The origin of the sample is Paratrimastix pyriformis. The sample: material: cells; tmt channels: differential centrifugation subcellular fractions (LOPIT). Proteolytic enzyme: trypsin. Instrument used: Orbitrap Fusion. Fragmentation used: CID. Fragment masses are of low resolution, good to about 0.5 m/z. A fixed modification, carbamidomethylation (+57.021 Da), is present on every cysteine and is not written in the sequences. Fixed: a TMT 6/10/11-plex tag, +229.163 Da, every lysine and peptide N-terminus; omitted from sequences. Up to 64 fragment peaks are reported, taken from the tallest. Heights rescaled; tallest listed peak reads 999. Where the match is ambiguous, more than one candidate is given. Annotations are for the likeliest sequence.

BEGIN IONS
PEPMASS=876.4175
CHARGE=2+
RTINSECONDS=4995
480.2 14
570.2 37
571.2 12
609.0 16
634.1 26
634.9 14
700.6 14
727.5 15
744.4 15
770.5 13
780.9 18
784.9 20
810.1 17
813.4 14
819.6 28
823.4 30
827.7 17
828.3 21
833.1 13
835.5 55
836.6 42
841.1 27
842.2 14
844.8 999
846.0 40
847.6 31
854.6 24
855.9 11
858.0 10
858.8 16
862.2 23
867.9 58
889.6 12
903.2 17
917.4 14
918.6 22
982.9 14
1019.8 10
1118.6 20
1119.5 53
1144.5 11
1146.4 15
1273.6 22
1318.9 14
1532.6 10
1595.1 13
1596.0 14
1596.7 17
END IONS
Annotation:
  835.5 y7
  634.1 b4
First choice: GM[+15.9949]AEPWPEEAAYR
P(correct): 90%
Molecular formula: C75[13C]4H115N18[15N]O24S | Calculated mass: 1750.8188 Da | Mass error: +1.0 ppm | Matched intensity: 4% | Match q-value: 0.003 | Protein match: Peptide-N-asparagine amidase (PAPYR_2577, A0ABQ8UPM8) | Organism: Paratrimastix pyriformis | Neutral mass: 1750.820 Da | Stretches of unproven order: G1-E4, P5-W6, P7-R13